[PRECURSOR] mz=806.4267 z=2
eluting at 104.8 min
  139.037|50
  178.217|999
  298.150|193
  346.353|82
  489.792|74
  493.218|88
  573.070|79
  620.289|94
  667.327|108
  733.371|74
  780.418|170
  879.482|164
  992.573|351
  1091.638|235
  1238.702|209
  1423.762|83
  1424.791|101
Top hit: GMGGAFVLVLYDEIK
Certainty: 50%
Competing matches: GMGGAFVLVLYDELK, probability 50%
These differ only by I and L, which have the same mass.
Measured neutral mass: 1610.839 Da
Matched peaks under the best match:
  992.573 y8
  1091.638 y9
  1238.702 y10
  780.418 y6
  879.482 y7
  667.327 y5
  620.289 b7
  1423.762 y13
  733.371 b8

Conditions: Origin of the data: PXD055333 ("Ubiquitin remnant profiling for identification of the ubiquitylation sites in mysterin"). The sample is from Homo sapiens. Recorded for this sample: strain: HEK293T; material: cells; genotype: mysterin RZ finger mutant (H4509A) overexpression; extract: K-ε-GG ubiquitin remnant peptide enrichment. The proteins were cleaved with trypsin. The peptide ions were fragmented by HCD; the mass spectrometer was Orbitrap Fusion Lumos.